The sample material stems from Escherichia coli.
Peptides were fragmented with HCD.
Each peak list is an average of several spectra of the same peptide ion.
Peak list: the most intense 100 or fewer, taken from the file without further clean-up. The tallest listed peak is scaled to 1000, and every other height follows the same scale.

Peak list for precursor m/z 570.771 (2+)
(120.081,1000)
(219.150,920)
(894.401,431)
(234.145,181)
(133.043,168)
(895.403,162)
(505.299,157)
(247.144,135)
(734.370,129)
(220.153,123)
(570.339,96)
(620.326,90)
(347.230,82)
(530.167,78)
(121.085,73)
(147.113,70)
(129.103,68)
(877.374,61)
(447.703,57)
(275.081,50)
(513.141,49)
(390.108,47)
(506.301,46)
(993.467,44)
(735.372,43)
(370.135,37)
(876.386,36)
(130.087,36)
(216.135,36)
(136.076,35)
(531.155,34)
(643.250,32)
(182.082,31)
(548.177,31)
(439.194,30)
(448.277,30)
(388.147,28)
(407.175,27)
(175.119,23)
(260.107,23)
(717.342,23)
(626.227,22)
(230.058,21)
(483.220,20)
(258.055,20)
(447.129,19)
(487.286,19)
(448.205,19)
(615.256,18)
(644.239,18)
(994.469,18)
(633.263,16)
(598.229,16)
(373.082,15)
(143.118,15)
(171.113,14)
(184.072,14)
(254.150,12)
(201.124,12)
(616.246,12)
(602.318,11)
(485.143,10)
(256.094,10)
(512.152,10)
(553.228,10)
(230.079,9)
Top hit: FVC(cam)NDGTISK
Probability correct: 99%
Formula: C48H77N13O17S
Calculated mass: 1139.5281 Da
Share of listed intensity explained: 86%
Bonds covered: 9 of 9
Residues whose order the peaks leave open: none
Fragment annotation:
Imm-F 120.081
a2 219.150
y8 894.401
y2 234.145
Imm-C(cam) 133.043
y8 isotope 895.403
y5 505.299
b2 247.144
y7 734.370
a2 isotope 220.153
y6 620.326
y3 347.230
Imm-F isotope 121.085
y1 147.113
y1-H2O 129.103
y8-NH3 877.374
y8++ 447.703
int C(cam)N 275.081
int C(cam)ND 390.108
y5 isotope 506.301
y9 993.467
y7 isotope 735.372
y8-H2O 876.386
y1-NH3 130.087
y2-H2O 216.135
y8-NH3++ 439.194
y4 448.277
int NDGT 388.147
b3 407.175
int VC(cam) 260.107
y7-NH3 717.342
int C(cam)NDG 447.129
y5-H2O 487.286
y8++ isotope 448.205
y9 isotope 994.469
int IS 201.124
y6-H2O 602.318
int ND 230.079